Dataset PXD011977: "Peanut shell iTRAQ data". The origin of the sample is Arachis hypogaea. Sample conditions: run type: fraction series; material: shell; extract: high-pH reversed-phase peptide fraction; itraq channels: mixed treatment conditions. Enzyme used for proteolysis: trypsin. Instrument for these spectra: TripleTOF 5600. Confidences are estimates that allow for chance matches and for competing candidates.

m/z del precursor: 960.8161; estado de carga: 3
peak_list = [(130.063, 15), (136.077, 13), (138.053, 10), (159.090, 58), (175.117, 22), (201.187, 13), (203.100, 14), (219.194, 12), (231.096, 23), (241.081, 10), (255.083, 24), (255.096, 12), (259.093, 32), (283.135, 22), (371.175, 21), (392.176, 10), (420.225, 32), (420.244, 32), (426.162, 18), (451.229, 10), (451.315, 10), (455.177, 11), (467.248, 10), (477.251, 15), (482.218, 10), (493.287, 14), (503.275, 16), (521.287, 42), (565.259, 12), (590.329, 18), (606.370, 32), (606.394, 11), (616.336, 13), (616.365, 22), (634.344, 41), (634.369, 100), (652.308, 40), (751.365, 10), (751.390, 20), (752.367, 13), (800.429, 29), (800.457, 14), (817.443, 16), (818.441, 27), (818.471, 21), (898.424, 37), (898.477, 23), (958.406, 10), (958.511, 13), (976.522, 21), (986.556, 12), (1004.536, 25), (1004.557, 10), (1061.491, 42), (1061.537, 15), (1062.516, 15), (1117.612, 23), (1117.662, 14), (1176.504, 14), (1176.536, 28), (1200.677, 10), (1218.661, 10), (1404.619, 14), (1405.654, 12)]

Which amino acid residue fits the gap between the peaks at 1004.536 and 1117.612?
Observed 113.076, residue mass 113.084, matched to leucine or isoleucine (L/I).

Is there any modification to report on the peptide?
Yes, record an iTRAQ 8-plex tag on the N-terminus.

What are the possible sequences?
[+304.2054]-DTLPSWLTEEDLDYFVSNFER
Certainty: very high, 99%

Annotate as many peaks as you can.
  175.117 y(1)
  451.229 y(3)
  283.135 y(4)(2+)
  652.308 y(5)
  751.365 y(6)
  898.424 y(7)
  1061.491 y(8)
  1176.536 y(9)
  1404.619 y(11)
  420.244 b(1)
  521.287 b(2)
  634.369 b(3)
  818.471 b(5)
  1004.536 b(6)
  1117.612 b(7)
  1218.661 b(8)
  503.275 b(2)-H2O
  616.365 b(3)-H2O
  800.457 b(5)-H2O
  1200.677 b(8)-H2O
  493.287 a(2)
  606.370 a(3)
  203.100 internal TE-CO
  231.096 internal TE
  241.081 internal EE-H2O
  259.093 internal EE
  426.162 internal DYF
  136.077 imm. Y
  159.090 imm. W